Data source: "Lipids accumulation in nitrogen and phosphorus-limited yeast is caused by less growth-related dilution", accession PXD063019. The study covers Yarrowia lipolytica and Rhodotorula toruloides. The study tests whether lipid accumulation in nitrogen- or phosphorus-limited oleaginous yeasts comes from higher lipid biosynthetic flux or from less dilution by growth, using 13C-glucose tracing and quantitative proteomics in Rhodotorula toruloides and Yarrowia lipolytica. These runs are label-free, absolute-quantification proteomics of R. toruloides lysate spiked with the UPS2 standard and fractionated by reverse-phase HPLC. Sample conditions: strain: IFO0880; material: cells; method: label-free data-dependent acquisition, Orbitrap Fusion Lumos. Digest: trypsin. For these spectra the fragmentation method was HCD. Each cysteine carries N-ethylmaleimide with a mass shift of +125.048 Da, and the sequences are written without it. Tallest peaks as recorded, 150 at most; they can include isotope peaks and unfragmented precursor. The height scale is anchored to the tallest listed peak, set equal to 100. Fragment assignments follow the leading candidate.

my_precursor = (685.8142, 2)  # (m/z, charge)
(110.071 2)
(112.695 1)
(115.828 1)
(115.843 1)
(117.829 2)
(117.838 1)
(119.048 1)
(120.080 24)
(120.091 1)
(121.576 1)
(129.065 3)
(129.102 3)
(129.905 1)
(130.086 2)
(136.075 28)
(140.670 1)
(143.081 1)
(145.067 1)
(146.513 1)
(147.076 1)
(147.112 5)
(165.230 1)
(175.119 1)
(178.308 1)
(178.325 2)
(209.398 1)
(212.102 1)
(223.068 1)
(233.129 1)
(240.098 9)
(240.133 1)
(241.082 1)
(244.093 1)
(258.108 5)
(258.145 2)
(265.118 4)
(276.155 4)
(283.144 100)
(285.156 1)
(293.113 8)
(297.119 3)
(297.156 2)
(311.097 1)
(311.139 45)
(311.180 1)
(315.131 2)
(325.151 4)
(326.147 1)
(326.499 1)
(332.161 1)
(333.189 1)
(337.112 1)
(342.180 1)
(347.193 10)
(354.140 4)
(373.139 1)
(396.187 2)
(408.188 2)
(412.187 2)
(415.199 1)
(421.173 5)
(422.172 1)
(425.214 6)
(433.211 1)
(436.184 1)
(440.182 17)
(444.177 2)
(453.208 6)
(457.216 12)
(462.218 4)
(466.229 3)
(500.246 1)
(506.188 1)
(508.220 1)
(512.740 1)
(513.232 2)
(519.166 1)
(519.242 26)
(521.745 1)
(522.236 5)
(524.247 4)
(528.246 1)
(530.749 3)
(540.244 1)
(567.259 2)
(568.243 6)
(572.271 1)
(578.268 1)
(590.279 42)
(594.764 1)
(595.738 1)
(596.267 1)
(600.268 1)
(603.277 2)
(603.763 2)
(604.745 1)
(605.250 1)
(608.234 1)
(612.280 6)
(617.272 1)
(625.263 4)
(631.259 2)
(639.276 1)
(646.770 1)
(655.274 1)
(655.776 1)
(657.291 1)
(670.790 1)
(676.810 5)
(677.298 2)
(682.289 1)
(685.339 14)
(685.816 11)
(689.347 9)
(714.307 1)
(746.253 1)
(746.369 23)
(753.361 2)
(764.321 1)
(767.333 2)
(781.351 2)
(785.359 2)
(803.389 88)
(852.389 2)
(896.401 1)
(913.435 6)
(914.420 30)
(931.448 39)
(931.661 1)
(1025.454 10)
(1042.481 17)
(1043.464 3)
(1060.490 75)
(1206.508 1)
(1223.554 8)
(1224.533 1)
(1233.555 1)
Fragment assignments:
  283.144 a2
  803.389 y9
  1060.490 y11
  311.139 b2
  590.279 y6
  931.448 y10
  914.420 y10-NH3
  136.075 imm Y
  519.242 y5
  120.080 imm F
  746.369 y8
  440.182 b3
  1042.481 y11-H2O
  685.816 precursor^2
  347.193 y3
  689.347 y7
  240.098 internal EQ-H2O
  1223.554 y12
  293.113 internal YE
  568.243 b4
  612.280 y12^2
  913.435 y10-H2O
  147.112 y1
  676.810 precursor-H2O^2
  522.236 y11-NH3^2
  258.108 internal EQ
  421.173 internal YEQ
  265.118 internal YE-CO
  462.218 y4
  625.263 b5
  276.155 y2
  129.102 y1-H2O
  1043.464 y11-NH3
  466.229 y10^2
  129.065 internal AG
  530.749 y11^2
  297.119 internal EQG-H2O
  603.763 y12-NH3^2
  781.351 b7
  603.277 y12-H2O^2
  130.086 y1-NH3
  258.145 y2-H2O
  412.187 a3
  852.389 b8
  753.361 a7
  315.131 internal EQG
  677.298 precursor-NH3^2
  521.745 y11-H2O^2
  342.180 internal QGGV
  285.156 internal GGVA
  572.271 y6-H2O
  682.289 b6
  244.093 internal AGD
  1206.508 b12-H2O
  608.234 b5-NH3
  540.244 a4
  764.321 b7-NH3
Proposed peptides:
1. FYEQGGVAGDAEK, probability 0.99
Molecular formula: C60H87N15O22
Monoisotopic mass: 1369.6150 Da
Mass error: -0.8 ppm
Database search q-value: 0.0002
Observed mass: 1369.614 Da